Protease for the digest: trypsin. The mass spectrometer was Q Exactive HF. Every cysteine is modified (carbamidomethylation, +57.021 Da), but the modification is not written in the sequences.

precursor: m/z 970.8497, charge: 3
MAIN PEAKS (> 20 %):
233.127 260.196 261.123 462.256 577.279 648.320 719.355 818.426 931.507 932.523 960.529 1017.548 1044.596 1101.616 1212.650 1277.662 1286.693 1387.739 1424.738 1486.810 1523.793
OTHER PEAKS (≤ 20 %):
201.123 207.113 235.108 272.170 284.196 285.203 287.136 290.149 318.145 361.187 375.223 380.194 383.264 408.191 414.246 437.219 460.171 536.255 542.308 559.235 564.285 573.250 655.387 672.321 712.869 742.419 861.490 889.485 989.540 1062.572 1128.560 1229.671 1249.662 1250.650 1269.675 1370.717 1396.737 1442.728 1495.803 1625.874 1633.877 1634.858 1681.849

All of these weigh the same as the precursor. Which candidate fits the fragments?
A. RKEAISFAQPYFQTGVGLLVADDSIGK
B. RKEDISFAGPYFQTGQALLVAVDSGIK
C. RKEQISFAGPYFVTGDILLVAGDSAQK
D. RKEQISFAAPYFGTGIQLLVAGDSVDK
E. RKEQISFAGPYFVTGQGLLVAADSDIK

Option E. How many b and y ions does each candidate match? 2 for A, 3 for B, 19 for C, 8 for D and 27 for E.

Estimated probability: 99%
Labelled peaks: internal IS at 201.123; internal SF-CO at 207.113; internal PY-CO at 233.127; internal SF at 235.108; y2 at 260.196; internal PY at 261.123; internal GLL at 284.196; b2 at 285.203; internal TGQ at 287.136; internal GPY at 318.145; y3 at 375.223; internal GLLV at 383.264; internal PYF at 408.191; b3 at 414.246; y4 at 462.256; b4 at 542.308; y5 at 577.279; y6 at 648.320; b5 at 655.387; b12 2+ at 712.869; y7 at 719.355; b6 at 742.419; y8 at 818.426; a7 at 861.490; b7 at 889.485; y9 at 931.507; b8 at 960.529; b9 at 1017.548; y10 at 1044.596; y11 at 1101.616; y12-NH3 at 1212.650; y12 at 1229.671; a11 at 1249.662; y13-NH3 at 1269.675; b11 at 1277.662; y13 at 1286.693; y14-NH3 at 1370.717; y14 at 1387.739; a12 at 1396.737; b12 at 1424.738; y15 at 1486.810; a13 at 1495.803; b13 at 1523.793; y16 at 1633.877